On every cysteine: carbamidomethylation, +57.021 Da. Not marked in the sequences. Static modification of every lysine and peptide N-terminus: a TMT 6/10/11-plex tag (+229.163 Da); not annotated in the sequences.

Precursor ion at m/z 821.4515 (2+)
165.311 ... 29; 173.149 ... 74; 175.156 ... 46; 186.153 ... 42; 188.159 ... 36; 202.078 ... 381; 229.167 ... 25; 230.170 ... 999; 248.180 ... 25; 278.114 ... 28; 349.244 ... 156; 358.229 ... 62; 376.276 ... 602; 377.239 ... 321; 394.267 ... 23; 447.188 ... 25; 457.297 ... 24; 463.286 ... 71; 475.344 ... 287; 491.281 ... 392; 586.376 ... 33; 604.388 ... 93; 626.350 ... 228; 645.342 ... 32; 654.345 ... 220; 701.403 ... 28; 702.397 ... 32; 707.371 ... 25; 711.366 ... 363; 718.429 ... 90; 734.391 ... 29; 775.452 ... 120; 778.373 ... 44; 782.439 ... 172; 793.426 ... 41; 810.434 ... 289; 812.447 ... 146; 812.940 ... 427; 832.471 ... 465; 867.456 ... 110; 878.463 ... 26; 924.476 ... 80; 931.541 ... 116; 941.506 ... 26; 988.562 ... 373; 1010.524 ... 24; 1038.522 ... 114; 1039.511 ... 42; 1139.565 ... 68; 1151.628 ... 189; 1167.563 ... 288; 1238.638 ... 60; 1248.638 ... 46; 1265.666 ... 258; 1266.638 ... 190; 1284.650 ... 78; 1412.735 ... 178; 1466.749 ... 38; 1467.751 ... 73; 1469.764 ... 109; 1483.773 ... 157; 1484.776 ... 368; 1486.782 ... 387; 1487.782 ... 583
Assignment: FNYGVGGNEVK
ID confidence: 0.99
Chemical formula: C69[13C]8H118N16[15N]2O21 | Theoretical neutral mass: 1640.8928 Da | Cleavages seen: 10 of 10 | Cleavage: one end was not made by the enzyme
Assigned peaks: y1 = 376.276, y2 = 475.344, y3 = 604.388, y4 = 718.429, y5 = 775.452, y6 = 832.471, y7 = 931.541, y8 = 988.562, y9 = 1151.628, y10 = 1265.666, b1 = 377.239, b2 = 491.281, b3 = 654.345, b4 = 711.366, b5 = 810.434, b6 = 867.456, b7 = 924.476, b8 = 1038.522, b9 = 1167.563, b10 = 1266.638, y3-H2O = 586.376, y4-NH3 = 701.403, a1 = 349.244, a2 = 463.286, a3 = 626.350, a5 = 782.439, a8 = 1010.524, a9 = 1139.565, a10 = 1238.638, p-H2O 2+ = 812.447, p-NH3 2+ = 812.940, internal NY = 278.114, tag ion = 230.170

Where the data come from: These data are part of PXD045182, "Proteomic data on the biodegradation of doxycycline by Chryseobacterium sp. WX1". Source organism: Chryseobacterium sp. P567. Conditions of this sample: strain: WX1; material: cells; time: 24 h; medium: doxycycline degradation medium. Protease for the digest: trypsin. Fragmentation: HCD; instrument: Orbitrap Exploris 480.